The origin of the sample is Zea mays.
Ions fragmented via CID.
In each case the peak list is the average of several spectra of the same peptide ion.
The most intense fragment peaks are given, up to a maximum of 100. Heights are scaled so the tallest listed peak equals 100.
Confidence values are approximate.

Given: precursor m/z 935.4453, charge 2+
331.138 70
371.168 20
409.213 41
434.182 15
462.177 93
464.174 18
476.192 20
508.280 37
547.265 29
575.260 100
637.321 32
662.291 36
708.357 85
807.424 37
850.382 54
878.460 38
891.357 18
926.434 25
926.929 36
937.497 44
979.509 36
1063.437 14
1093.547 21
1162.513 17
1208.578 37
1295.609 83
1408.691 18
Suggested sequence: AVC(cam)MISN(deam)NTAVAEVFSR, probability 80%; else AVC(cam)MISNN(deam)TAVAEVFSR, probability 20%
The fragments leave the site open.
Peak identities for the leading candidate: 331.138 [b_3]; 409.213 [y_3]; 434.182 [a_4]; 462.177 [b_4]; 508.280 [y_4]; 547.265 [a_5]; 575.260 [b_5]; 637.321 [y_5]; 662.291 [b_6]; 708.357 [y_6]; 807.424 [y_7]; 850.382 [y_15 2+]; 878.460 [y_8]; 891.357 [b_8]; 926.434 [precursor-H2O 2+]; 926.929 [precursor-H2O 2+ isotope]; 979.509 [y_9]; 1063.437 [b_10]; 1093.547 [y_10]; 1162.513 [b_11]; 1208.578 [y_11]; 1295.609 [y_12]; 1408.691 [y_13]